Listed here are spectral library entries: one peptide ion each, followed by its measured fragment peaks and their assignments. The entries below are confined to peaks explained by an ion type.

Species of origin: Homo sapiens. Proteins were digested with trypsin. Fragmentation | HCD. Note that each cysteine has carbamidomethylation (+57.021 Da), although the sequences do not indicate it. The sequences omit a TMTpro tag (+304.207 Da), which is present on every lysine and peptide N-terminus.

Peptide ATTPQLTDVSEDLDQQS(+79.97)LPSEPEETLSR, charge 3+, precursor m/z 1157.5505
175.119 [14] y1
217.082 [8] int TD
226.118 [16] int PQ
227.102 [8] int EP
262.151 [11] y2
314.134 [6] int PSE
332.109 [8] int SED
356.145 [8] int EPE
375.235 [7] y3
376.251 [16] b1
476.281 [15] y4
477.300 [14] b2
550.351 [6] a3
555.277 [6] int PQLTD
560.335 [13] b3-H2O
578.346 [64] b3
605.324 [12] y5
803.456 [34] b5
813.408 [5] y7-H2O
831.418 [91] y7
916.541 [22] b6
960.461 [7] y8
1017.588 [12] b7
1047.492 [8] y9
1126.534 [8] y10-H2O
1132.615 [24] b8
1144.545 [100] y10
1231.683 [20] b9
1257.630 [8] y11
1326.649 [11] y12-H3PO4
1447.760 [6] b11
1562.786 [8] b12
1675.867 [5] b13
1790.894 [6] b14
Est. probability: 0.99

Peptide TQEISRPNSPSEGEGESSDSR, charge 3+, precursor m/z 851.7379
158.092 [12] y1-NH3
175.119 [20] y1
187.071 [6] int EG
212.103 [4] int PN
245.124 [6] y2-NH3
258.108 [4] int QE
262.150 [100] y2
305.214 [4] cleaved tag
406.261 [4] b1
510.293 [6] b6++
551.240 [9] y5
663.361 [13] b3
737.303 [14] y7
776.446 [4] b4
846.063 [11] precursor-NH3+++
908.951 [6] b14++
923.367 [12] y9
1002.551 [5] b6-NH3
1146.528 [21] b19++
1147.031 [38] b19++ isotope
1236.490 [9] y12
1534.620 [11] y15
Est. probability: 0.99

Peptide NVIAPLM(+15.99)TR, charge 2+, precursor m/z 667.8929
158.092 [3] y1-NH3
175.119 [14] y1
259.140 [4] y2-NH3
276.166 [4] y2
305.213 [5] cleaved tag
419.256 [8] b1
490.329 [5] a2
518.324 [12] b2
569.339 [5] y5-CH4SO
603.414 [5] a3
631.409 [9] b3
635.892 [100] precursor-CH4SO++
640.376 [4] y6-CH4SO
702.445 [16] b4
753.460 [5] y7-CH4SO
852.527 [4] y8-CH4SO
1041.615 [3] b7-H2O
Est. probability: 0.99

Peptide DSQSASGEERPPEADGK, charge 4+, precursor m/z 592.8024
159.076 [16] int SA
305.214 [28] cleaved tag
420.240 [76] b1
451.319 [78] y1
489.263 [17] b2-H2O
507.272 [57] b2
508.340 [53] y2
509.279 [21] y7++
623.367 [21] y3
635.331 [67] b3
651.851 [32] y9++
704.352 [69] b4-H2O
716.371 [18] y10++
722.362 [31] b4
744.883 [62] y11++
788.399 [100] y12++
823.918 [18] y13++
867.435 [15] y14++
1017.550 [19] y7
Est. probability: 0.99